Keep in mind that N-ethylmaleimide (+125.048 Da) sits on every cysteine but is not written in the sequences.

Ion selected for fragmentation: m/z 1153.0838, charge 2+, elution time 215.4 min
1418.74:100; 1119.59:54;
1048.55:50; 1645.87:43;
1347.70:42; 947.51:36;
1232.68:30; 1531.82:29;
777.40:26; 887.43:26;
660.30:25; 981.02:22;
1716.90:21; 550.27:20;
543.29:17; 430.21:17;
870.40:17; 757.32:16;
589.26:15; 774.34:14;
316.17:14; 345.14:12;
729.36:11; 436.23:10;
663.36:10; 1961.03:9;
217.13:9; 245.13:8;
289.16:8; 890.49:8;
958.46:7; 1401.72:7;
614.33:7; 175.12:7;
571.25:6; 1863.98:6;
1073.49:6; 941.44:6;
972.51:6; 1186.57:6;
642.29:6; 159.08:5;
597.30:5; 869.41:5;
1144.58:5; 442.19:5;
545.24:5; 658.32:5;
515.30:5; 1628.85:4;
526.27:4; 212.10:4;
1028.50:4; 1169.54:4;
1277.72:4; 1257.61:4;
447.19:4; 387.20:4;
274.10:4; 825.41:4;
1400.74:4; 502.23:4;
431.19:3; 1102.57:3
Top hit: ASADPFANIADLATGLNLNFNR
Confidence in the match: very high, 99%
Mods: none
Elemental formula: C101H157N29O33
Theoretical neutral mass: 2304.1499 Da
Mass error: +1.4 ppm
Backbone bonds with an ion: 19 of 21
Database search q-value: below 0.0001
Peak assignments: 175.12 (y(1)) | 289.16 (y(2)) | 436.23 (y(3)) | 550.27 (y(4)) | 663.36 (y(5)) | 777.40 (y(6)) | 890.49 (y(7)) | 947.51 (y(8)) | 1048.55 (y(9)) | 1119.59 (y(10)) | 1232.68 (y(11)) | 1347.70 (y(12)) | 1418.74 (y(13)) | 1531.82 (y(14)) | 1645.87 (y(15)) | 1716.90 (y(16)) | 1863.98 (y(17)) | 1961.03 (y(18)) | 981.02 (y(18)²⁺) | 159.08 (b(2)) | 345.14 (b(4)) | 442.19 (b(5)) | 589.26 (b(6)) | 660.30 (b(7)) | 774.34 (b(8)) | 887.43 (b(9)) | 958.46 (b(10)) | 1073.49 (b(11)) | 1186.57 (b(12)) | 1257.61 (b(13)) | 1102.57 (y(10)-NH3) | 1400.74 (y(13)-H2O) | 1401.72 (y(13)-NH3) | 1628.85 (y(15)-NH3) | 972.51 (y(18)-NH3²⁺) | 212.10 (b(3)-H2O) | 571.25 (b(6)-H2O) | 642.29 (b(7)-H2O) | 757.32 (b(8)-NH3) | 869.41 (b(9)-H2O) | 870.40 (b(9)-NH3) | 941.44 (b(10)-NH3) | 1169.54 (b(12)-NH3) | 1144.58 (precursor-NH3²⁺) | 217.13 (int(PF-CO)) | 245.13 (int(PF)) | 274.10 (int(SAD)) | 316.17 (int(PFA)) | 430.21 (int(PFAN)) | 543.29 (int(PFANI)) | 614.33 (int(PFANIA))

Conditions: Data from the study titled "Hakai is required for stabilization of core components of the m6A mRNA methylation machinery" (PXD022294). Derived from Drosophila melanogaster. Sample details: strain: S2R+; material: cells; genotype: control knockdown (lacZ dsRNA). Proteins were digested with trypsin. Instrument: Q Exactive Plus (fragmentation by HCD).